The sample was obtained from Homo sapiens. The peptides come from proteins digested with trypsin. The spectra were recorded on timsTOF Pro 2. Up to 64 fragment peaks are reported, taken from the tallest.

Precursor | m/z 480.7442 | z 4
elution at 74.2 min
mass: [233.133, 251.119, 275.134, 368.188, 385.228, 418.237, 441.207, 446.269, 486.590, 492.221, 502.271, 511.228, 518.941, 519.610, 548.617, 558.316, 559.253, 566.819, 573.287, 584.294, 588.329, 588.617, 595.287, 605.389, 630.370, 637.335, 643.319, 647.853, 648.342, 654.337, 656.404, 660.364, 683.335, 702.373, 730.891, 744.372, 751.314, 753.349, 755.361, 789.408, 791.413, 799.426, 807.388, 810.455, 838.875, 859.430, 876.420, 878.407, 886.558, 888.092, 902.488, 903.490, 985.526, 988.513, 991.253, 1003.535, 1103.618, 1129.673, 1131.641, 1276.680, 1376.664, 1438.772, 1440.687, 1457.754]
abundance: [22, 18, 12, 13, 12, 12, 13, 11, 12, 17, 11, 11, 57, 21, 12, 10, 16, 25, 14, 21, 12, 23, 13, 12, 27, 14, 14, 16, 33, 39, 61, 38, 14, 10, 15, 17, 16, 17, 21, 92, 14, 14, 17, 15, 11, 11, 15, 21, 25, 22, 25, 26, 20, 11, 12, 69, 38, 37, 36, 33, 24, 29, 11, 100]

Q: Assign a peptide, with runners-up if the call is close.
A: DYSPYYKTIEELRDK
Conf.: 99%
Competing matches: none found

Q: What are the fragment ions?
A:
- y3, 418.237
- y11^3, 486.590
- y8^2, 502.271
- y12^3, 518.941
- y10^2, 647.853
- y5, 660.364
- y6, 789.408
- b14-H2O^2, 878.407
- y7, 902.488
- y7 13C, 903.490
- y8-H2O, 985.526
- y8, 1003.535
- y9, 1131.641
- y10-H2O, 1276.680
- y11, 1457.754

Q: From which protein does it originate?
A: Keratin, type I cytoskeletal 13 (KRT13, P13646), residues 151 to 165.